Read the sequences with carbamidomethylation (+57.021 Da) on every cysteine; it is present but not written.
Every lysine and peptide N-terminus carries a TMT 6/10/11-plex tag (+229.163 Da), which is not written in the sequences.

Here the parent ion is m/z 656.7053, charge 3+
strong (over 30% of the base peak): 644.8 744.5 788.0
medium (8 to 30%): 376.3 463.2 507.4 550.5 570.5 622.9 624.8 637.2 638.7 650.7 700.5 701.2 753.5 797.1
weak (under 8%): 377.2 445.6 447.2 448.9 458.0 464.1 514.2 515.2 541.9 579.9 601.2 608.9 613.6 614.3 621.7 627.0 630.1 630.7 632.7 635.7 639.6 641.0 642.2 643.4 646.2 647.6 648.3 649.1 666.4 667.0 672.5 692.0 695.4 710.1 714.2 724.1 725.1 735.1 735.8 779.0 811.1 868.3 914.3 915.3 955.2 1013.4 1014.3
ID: LGSQVSLVSGSSSSSK
Est. probability: 0.99
Mods: only the fixed ones
Monoisotopic mass: 1967.0941 Da
Mass error: -0.0 ppm
Bonds covered: 5 of 15
Protein match: Protein KIBRA (Wwc1, Q5SXA9)
Protein's organism: Mus musculus
Precursor neutral mass: 1967.094 Da
Stretches of unproven order: L1-V8, S9-S11
Peaks accounted for:
b15-H2O++	788.0
b14-H2O++	744.5
y1	376.3
b9++ or y3	550.5
b8++	507.4
y2	463.2
b11++	622.9
b15++	797.1
y4	637.2
b10-H2O++	570.5
precursor-H2O+++	650.7
b14++	753.5
y1 13C	377.2
y2 13C	464.1
b12++	666.4

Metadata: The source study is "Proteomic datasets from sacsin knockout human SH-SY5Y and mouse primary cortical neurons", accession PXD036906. Derived from Mus musculus. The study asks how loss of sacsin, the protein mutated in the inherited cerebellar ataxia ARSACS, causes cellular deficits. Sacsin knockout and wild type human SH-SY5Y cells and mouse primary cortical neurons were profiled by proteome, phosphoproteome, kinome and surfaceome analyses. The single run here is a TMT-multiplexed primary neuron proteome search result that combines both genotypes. Protease for the digest: trypsin. Fragmentation by CID. Fragment tolerance: 0.5 m/z.